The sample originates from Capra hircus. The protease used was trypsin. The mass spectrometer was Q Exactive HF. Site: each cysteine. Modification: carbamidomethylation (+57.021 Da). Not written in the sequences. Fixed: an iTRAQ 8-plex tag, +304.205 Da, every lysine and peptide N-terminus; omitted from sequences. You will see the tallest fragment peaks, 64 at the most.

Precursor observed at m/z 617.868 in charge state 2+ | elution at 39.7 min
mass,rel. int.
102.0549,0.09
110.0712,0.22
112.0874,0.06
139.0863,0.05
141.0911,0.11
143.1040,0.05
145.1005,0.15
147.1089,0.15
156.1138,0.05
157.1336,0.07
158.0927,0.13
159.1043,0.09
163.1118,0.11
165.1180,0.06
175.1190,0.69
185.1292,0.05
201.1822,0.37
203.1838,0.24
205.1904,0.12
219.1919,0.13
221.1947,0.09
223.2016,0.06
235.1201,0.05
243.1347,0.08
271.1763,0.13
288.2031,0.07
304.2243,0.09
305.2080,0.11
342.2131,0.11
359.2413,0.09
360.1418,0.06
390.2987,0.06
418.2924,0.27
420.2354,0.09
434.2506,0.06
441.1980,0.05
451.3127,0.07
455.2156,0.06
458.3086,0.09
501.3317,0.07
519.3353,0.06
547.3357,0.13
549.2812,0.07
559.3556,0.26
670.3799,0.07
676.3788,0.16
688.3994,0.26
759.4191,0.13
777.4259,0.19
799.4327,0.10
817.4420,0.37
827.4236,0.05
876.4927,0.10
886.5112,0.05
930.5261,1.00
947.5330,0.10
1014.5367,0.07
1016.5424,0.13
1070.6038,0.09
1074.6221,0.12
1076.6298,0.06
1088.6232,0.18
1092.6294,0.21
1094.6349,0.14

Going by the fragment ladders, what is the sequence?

For the precursor at m/z 617.868 in charge state 2+, the neutral mass is 1233.721 Da.

y ions, from the C-terminus, starting at water plus a proton (19.018):
y1 175.1190: +156.1012 = R
y2 288.2031: +113.0841 = L/I
y3 359.2413: +71.0382 = A
y4 458.3086: +99.0673 = V
y5 559.3556: +101.0470 = T
y6 688.3994: +129.0438 = E
y7 817.4420: +129.0426 = E
From the last y ion up to MH+: 417.29 = L/I with the terminal +304.21

b ladder, read from the N-terminal end, beginning with a proton (1.007):
b1 418.2924: +417.2851 = L/I with the terminal +304.21
b2 547.3357: +129.0433 = E
b3 676.3788: +129.0431 = E
b4 777.4259: +101.0471 = T
b5 876.4927: +99.0668 = V
b6 947.5330: +71.0403 = A
Between the last b ion and the whole peptide (MH+ - H2O): 269.19 = a mass that would fit L/I + R

LEETVALR, calculated mass 1233.724 Da, is the peptide that was matched. Caveat: nothing in these steps tells L from I.

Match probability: 0.99
Identified fragments:
mz,ion
175.12,y1
288.20,y2
359.24,y3
458.31,y4
559.36,y5
688.40,y6
817.44,y7
418.29,b1
547.34,b2
676.38,b3
777.43,b4
876.49,b5
947.53,b6
158.09,y1-NH3
271.18,y2-NH3
342.21,y3-NH3
670.38,y6-H2O
799.43,y7-H2O
759.42,b4-H2O
390.30,a1
157.13,int(AL-CO)
185.13,int(AL)
360.14,int(EET)
102.05,imm(E)
112.09,imm(R-NH3)